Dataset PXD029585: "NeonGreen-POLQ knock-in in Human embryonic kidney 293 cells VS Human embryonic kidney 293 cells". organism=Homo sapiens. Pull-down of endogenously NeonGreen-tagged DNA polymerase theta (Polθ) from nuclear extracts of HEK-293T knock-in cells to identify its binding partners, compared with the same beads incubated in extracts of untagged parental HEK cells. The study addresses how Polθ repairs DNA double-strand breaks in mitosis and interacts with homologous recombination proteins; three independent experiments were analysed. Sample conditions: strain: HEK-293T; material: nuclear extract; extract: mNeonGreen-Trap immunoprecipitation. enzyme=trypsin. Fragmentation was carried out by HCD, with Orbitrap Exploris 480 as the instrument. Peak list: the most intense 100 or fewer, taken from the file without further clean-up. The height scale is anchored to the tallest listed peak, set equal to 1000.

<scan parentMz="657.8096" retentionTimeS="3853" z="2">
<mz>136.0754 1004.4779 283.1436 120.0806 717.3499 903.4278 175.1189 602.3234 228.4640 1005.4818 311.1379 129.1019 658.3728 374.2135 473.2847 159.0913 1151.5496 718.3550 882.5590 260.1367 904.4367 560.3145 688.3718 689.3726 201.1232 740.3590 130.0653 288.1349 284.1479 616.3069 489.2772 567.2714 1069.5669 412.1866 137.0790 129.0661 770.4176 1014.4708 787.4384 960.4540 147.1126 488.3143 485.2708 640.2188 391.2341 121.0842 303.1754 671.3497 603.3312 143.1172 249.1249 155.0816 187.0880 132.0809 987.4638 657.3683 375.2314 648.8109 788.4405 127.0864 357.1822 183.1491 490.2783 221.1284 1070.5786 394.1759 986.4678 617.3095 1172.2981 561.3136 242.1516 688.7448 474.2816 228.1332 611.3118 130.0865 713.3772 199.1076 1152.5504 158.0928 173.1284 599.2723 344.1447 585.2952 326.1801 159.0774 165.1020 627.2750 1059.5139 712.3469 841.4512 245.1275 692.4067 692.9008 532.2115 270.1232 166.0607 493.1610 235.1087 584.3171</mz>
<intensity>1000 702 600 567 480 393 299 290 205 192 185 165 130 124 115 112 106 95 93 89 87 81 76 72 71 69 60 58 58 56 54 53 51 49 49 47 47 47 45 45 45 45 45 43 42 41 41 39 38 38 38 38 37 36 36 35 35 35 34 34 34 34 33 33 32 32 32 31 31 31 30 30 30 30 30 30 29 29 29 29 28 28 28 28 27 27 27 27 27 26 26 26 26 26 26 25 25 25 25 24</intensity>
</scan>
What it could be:
  YFTWDEVAQR 0.99
Molecular formula: C61H83N15O18 | Calculated mass: 1313.6041 Da | Explained intensity: 68% | Bonds covered: 9 of 9 | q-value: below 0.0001 | Order taken from the database: none
Fragment matches: imm(F) 120.0806, imm(F) M+1 121.0842, imm(Y) 136.0754, imm(Y) M+1 137.0790, y1-NH3 158.0928, imm(W) 159.0913, y1 175.1189, FT-CO internal 221.1284, FT internal 249.1249, TW-CO internal 260.1367, TW-H2O internal 270.1232, a2 283.1436, a2 M+1 284.1479, TW internal 288.1349, y2 303.1754, b2 311.1379, DEV internal 344.1447, y3-NH3 357.1822, y3 374.2135, b3-H2O 394.1759, b3 412.1866, y4 473.2847, y9-H2O++ 567.2714, y5-H2O 584.3171, y5-NH3 585.2952, y5 602.3234, y5 M+1 603.3312, y6 717.3499, y6 M+1 718.3550, y7 903.4278, y7 M+1 904.4367, y8-H2O 986.4678, y8-H2O M+1 987.4638, y8 1004.4779, y8 M+1 1005.4818, y9 1151.5496, y9 M+1 1152.5504